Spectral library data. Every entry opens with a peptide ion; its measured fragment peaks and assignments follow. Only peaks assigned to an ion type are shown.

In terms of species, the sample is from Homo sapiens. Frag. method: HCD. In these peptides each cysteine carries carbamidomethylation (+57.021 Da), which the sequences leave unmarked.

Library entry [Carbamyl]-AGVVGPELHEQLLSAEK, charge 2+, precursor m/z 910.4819
110.071 (Intensität 13) (imm(H))
115.050 (Intensität 7) (b1)
129.102 (Intensität 32) (y1-H2O)
130.086 (Intensität 9) (y1-NH3)
147.113 (Intensität 20) (y1)
172.071 (Intensität 22) (b2)
227.101 (Intensität 7) (int(PE))
243.145 (Intensität 47) (a3)
251.148 (Intensität 6) (int(LH))
258.145 (Intensität 10) (y2-H2O)
271.139 (Intensität 100) (b3)
276.155 (Intensität 9) (y2)
284.124 (Intensität 11) (int(GPE))
347.192 (Intensität 9) (y3)
370.208 (Intensität 16) (b4)
427.228 (Intensität 5) (b5)
434.224 (Intensität 24) (y4)
547.306 (Intensität 8) (y5)
697.366 (Intensität 16) (y12++)
725.879 (Intensität 33) (y13++)
775.414 (Intensität 17) (y14++)
788.450 (Intensität 7) (y7)
917.493 (Intensität 14) (y8)
1054.552 (Intensität 18) (y9)
1167.630 (Intensität 6) (y10)
1393.732 (Intensität 13) (y12)
1394.739 (Intensität 13) (y12 iso1)
1450.750 (Intensität 25) (y13)
1549.817 (Intensität 10) (y14)
Est. probability: 0.99